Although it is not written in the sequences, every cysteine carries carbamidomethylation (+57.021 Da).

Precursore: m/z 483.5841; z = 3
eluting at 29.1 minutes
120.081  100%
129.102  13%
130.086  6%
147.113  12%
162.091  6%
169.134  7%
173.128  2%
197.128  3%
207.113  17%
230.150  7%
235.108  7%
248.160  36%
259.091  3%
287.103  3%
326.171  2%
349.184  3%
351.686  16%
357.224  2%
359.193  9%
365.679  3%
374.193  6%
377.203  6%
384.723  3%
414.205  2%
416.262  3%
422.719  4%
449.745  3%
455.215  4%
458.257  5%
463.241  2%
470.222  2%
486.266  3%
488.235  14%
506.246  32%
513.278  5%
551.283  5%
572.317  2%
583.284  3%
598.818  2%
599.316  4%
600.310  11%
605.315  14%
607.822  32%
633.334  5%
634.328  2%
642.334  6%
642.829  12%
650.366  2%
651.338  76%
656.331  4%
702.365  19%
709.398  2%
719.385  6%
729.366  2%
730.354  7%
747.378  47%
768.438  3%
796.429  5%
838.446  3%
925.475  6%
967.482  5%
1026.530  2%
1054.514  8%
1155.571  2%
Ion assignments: y1 +K at 147.113, y2 +T at 248.160, y3 +E at 377.203, y4 +E at 506.246, y5 +V at 605.315, y6 +P at 702.365, y6++ at 351.686, y9++ +REN at 551.283, y10++ +L at 607.822, y11++ +S at 651.338, b2 +FS at 235.108, b5 +LRE at 633.334, b6 +N at 747.378, b6++ at 374.193, b7++ +P at 422.719, y1-H2O at 129.102, y1-NH3 at 130.086, y2-H2O at 230.150, y3-H2O at 359.193, y4-H2O at 488.235, y10-H2O++ at 598.818, y11-H2O++ at 642.334, y11-NH3++ at 642.829, b6-H2O at 729.366, b6-NH3 at 730.354, b6-NH3++ at 365.679, b7-NH3++ at 414.205, a2 at 207.113, a6 at 719.385, int. PV-CO at 169.134, int. PV at 197.128, int. EE at 259.091, int. PVE at 326.171, int. SLR at 357.224, int. PVEE at 455.215, int. SLRE at 486.266, int. LREN at 513.278, F immonium at 120.081
Proposed sequence: FSLRENPVEETK, high, 99%
PTMs: none
Elemental formula: C63H101N17O22
Calculated monoisotopic mass: 1447.7307 Da
Share of listed intensity explained: 85%
Backbone bonds with an ion: 10 of 11

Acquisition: The sample: run type: standard. Fragmentation type: HCD. The peptides are synthetic standards.